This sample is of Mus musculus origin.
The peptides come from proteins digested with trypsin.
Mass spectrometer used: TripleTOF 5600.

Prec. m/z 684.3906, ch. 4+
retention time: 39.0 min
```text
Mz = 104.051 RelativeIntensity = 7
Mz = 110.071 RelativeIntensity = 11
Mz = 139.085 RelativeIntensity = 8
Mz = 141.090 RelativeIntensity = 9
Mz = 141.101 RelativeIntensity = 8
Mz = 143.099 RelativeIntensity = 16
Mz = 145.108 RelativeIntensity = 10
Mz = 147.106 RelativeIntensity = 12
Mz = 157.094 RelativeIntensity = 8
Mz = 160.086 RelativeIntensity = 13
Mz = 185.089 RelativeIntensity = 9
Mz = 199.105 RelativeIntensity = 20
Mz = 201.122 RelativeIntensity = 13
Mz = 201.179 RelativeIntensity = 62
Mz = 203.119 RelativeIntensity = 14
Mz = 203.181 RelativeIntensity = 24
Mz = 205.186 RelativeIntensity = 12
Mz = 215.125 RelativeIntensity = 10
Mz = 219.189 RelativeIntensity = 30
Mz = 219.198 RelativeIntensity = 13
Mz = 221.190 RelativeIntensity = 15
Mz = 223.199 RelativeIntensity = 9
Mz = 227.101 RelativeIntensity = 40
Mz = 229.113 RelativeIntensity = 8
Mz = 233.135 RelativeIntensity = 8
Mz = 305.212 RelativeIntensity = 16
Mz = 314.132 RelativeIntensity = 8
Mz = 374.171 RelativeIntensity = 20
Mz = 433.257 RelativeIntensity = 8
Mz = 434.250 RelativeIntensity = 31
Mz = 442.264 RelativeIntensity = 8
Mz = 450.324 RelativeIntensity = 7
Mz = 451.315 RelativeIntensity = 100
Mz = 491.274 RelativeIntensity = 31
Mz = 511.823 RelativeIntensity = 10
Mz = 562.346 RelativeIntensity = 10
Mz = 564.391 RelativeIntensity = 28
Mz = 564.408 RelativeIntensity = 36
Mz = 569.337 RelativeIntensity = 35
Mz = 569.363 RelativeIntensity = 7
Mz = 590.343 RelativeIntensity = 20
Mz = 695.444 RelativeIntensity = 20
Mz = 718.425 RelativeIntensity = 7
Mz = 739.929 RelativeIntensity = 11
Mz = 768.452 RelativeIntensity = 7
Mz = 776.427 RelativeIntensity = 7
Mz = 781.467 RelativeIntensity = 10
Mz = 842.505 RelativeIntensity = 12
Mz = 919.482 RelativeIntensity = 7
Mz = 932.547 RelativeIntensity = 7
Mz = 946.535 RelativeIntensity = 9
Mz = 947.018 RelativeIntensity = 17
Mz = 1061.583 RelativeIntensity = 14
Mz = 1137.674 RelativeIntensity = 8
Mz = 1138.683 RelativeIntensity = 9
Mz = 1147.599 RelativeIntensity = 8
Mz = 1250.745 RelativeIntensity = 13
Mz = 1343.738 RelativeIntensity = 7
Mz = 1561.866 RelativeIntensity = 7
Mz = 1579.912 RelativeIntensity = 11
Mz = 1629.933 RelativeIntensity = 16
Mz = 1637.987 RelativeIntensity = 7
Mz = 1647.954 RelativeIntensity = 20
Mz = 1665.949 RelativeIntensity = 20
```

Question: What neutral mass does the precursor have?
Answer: 2733.533 Da, calculated as (m/z − 1.00728) × 4.

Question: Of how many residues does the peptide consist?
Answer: A total of 16 residues.

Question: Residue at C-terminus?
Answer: K = lysine.

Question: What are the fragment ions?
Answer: 104.051 is imm M, 305.212 is intact tag, 314.132 is internal-SPE, 374.171 is internal-PEF, 434.250 is b1, 451.315 is y1, 491.274 is b2, 511.823 is b4^2+, 562.346 is a3, 564.408 is y2, 569.337 is b5^2+, 590.343 is b3, 695.444 is y3, 739.929 is b8^2+, 842.505 is y4, 947.018 is b12^2+, 1137.674 is b5, 1138.683 is b5 iso1, 1250.745 is b6, 1579.912 is b9

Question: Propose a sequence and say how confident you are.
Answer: {"[iTRAQ8plex]-EGVK[iTRAQ8plex]DIDITSPEFMIK[iTRAQ8plex]": "99%"}

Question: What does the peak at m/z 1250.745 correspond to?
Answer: The signal at m/z 1250.745 is annotated b6: the first 6 residues (EGVKDI), charge 1+.

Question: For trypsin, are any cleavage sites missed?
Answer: 1; cleavage was missed after K4.

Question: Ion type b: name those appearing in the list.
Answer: b1, b2, b3, b4, b5, b6, b8, b9 and b12.

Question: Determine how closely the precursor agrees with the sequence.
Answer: The calculated m/z equals 684.3920; accordingly, the error equals -2.1 ppm.